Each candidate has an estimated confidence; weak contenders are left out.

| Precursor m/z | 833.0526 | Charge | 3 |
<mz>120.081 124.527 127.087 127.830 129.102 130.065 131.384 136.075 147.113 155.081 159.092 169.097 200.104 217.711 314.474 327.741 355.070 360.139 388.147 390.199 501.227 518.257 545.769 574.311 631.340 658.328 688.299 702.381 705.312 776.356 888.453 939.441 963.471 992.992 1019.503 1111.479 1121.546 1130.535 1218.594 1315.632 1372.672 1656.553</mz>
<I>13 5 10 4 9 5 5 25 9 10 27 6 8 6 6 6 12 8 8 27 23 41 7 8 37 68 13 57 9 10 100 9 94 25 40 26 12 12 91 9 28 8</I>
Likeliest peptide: FAANSDVAYDGPAAQMWAIQNEK, probability 0.99
Mods: none
Formula: C110H161N29O36S
Theoretical neutral mass: 2496.1380 Da
Precursor error: -0.8 ppm
Bonds covered: 11 of 22
Neutral mass: 2496.136 Da
Order taken from the database: F1-V7, Y9-G11, P12-A13, A14-Q15, N21-E22
Peak labels:
- 120.081: imm F
- 127.087: int GP-CO
- 129.102: y1-H2O
- 136.075: imm Y
- 147.113: y1
- 155.081: int GP
- 159.092: imm W
- 169.097: int PA
- 200.104: int AQ
- 388.147: int ANSD
- 390.199: y3
- 501.227: y4-NH3
- 518.257: y4
- 631.340: y5
- 688.299: b7-NH3
- 702.381: y6
- 705.312: b7
- 776.356: b8
- 888.453: y7
- 1019.503: y8
- 1111.479: b11
- 1130.535: y9-NH3
- 1218.594: y10

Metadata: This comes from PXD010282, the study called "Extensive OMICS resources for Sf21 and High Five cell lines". The study's record names Spodoptera frugiperda and Trichoplusia ni. Sample conditions: strain: High Five; material: cells; extract: tryptic peptides, high pH reversed-phase prefractionated; method: MaxQuant Andromeda peak list, HCD FTMS. Digestion: trypsin. Note that fragments of known charge are reported as if singly charged.